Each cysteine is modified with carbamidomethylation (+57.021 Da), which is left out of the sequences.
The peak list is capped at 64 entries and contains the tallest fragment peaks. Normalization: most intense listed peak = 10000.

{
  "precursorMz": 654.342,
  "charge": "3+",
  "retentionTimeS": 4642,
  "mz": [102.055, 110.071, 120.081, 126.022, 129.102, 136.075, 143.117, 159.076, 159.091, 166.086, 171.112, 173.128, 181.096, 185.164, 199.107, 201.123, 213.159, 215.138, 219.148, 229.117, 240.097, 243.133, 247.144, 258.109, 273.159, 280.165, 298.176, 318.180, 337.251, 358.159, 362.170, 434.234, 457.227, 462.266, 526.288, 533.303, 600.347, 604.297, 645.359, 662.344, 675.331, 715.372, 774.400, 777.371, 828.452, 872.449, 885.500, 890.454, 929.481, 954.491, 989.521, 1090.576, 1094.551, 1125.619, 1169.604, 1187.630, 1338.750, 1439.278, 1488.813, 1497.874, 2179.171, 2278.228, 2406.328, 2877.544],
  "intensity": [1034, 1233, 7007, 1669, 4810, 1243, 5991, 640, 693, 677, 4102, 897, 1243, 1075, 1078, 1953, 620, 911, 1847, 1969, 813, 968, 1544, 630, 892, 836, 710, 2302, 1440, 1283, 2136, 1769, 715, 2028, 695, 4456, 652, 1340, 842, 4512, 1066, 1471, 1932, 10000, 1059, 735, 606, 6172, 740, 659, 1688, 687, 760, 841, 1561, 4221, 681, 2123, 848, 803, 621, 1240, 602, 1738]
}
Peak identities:
m/z 434.234: y4
m/z 533.303: y5 +V
m/z 662.344: y6 +E
m/z 777.371: y7 +D
m/z 890.454: y8 +I
m/z 989.521: y9 +V
m/z 1090.576: y10 +T
m/z 1187.630: y11 +P
m/z 715.372: y13^2 +LE
m/z 171.112: b2 +AV
m/z 318.180: b3 +F
m/z 645.359: b6 +VDL
m/z 774.400: b7 +E
m/z 102.055: y1-H2O
m/z 159.076: y2-H2O
m/z 872.449: y8-H2O
m/z 1169.604: y11-H2O
m/z 954.491: b9-H2O
m/z 143.117: a2
m/z 173.128: int TV-CO
m/z 181.096: int PT-H2O
m/z 185.164: int VI-CO
m/z 199.107: int PT
m/z 201.123: int TV
m/z 213.159: int VI
m/z 215.138: int LE-CO
m/z 219.148: int VF-CO
m/z 229.117: int DL
m/z 243.133: int LE
m/z 247.144: int VF
m/z 280.165: int PTV-H2O
m/z 298.176: int PTV
m/z 358.159: int DLE
m/z 362.170: int FVD
m/z 457.227: int VDLE
m/z 526.288: int PTVID
m/z 120.081: immonium F
Candidate: AVFVDLEPTVIDEVRTGT (prob. 0.90)
Mods: none | Share of listed intensity explained: 72%

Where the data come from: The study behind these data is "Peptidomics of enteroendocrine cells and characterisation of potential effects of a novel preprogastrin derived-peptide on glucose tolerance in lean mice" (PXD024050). The sample is from Mus musculus. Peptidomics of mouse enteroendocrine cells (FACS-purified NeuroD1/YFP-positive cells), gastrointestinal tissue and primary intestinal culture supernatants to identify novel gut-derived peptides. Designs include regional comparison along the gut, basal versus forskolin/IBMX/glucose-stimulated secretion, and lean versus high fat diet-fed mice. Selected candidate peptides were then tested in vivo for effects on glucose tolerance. Digestion: none; peptides measured without protease treatment. MS used: Q Exactive.